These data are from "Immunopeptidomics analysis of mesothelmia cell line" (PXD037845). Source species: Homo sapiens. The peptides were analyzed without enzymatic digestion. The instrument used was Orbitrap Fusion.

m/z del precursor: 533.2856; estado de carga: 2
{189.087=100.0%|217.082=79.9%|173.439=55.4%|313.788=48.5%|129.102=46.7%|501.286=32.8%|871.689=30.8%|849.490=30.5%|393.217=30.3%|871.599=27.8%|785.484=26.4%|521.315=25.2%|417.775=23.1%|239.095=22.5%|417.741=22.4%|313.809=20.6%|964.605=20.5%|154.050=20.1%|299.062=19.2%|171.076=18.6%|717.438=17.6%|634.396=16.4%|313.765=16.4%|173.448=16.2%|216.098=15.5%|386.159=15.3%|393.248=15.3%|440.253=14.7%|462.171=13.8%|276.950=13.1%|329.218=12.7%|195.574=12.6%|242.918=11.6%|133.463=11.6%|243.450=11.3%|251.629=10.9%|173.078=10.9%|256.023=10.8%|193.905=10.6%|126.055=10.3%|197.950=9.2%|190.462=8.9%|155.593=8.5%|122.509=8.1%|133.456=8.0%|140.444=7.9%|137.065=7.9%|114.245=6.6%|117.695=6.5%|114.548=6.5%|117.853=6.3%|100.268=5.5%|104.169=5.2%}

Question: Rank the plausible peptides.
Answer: SESQLKKM(+15.99)V (confidence 0.98)

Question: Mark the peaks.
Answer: 189.09 = a2; 217.08 = b2; 501.29 = parent-CH4SO^2; 849.49 = y7; 393.22 = y3; 785.48 = y7-CH4SO; 521.32 = y4; 634.40 = y5; 329.22 = y3-CH4SO

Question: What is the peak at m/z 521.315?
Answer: mz=521.315; ion=y4; description=the last 4 residues (KKMV), charge 1+

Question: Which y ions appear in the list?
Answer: y3, y4, y5 and y7.